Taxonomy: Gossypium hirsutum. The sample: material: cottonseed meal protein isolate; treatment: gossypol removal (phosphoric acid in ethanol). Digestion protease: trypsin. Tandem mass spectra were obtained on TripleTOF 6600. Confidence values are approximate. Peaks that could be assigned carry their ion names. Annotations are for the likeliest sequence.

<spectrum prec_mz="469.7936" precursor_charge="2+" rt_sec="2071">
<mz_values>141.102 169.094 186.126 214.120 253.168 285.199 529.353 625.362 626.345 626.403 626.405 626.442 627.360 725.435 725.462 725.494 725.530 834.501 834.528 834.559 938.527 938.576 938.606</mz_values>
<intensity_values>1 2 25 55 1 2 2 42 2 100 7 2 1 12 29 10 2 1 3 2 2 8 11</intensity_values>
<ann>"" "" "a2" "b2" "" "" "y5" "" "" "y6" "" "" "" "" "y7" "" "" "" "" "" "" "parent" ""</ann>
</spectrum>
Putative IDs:
- NVVPGVVVR [0.45]
Neutral mass: 937.573 Da